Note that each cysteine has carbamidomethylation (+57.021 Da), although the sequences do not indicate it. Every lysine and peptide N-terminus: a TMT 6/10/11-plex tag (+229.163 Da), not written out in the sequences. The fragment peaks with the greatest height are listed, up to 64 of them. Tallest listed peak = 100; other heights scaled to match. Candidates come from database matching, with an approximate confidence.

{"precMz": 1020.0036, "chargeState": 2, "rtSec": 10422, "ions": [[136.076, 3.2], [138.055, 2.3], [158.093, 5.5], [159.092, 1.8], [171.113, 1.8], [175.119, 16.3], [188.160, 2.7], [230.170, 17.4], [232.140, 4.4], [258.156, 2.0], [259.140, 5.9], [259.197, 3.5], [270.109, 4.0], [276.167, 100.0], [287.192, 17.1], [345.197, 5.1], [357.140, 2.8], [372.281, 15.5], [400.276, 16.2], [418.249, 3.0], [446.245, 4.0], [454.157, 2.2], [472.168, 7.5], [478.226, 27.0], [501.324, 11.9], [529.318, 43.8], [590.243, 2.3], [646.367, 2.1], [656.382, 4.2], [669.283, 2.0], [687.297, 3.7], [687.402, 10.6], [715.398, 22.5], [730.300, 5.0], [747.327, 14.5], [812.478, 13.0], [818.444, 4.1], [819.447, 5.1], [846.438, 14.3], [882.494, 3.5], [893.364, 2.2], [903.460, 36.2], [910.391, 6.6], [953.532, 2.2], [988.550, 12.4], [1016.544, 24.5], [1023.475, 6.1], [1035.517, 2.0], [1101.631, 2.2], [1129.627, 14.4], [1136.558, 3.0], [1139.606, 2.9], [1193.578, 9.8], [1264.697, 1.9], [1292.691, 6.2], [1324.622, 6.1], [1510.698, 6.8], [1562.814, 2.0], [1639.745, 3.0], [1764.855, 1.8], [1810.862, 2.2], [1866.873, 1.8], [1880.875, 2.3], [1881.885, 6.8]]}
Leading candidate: GLEWMGIIYPGDSDTR - 0.90
PTMs: only the fixed ones
Monoisotopic mass: 2038.0033 Da
Cleavages seen: 12 of 15
Assigned peaks: imm Y 136.076, y1-NH3 158.093, imm W 159.092, GI internal 171.113, y1 175.119, intact tag 230.170, y2-H2O 258.156, y2-NH3 259.140, a1 259.197, PGD internal 270.109, y2 276.167, b1 287.192, PGDS internal 357.140, a2 372.281, b2 400.276, PGDSD internal 472.168, y4 478.226, a3 501.324, b3 529.318, a4 687.402, b4 715.398, y7-NH3 730.300, y7 747.327, a5 818.444, b5 846.438, y8-NH3 893.364, b6 903.460, y8 910.391, a7 988.550, b7 1016.544, y9 1023.475, a8 1101.631, b8 1129.627, y10 1136.558, y11 1193.578, a9 1264.697, b9 1292.691, y12 1324.622, y13 1510.698, y14 1639.745

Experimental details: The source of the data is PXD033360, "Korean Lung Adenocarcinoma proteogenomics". Species of origin: Homo sapiens. Proteolytic enzyme: trypsin. MS2 spectra: HCD, acquired on Q Exactive.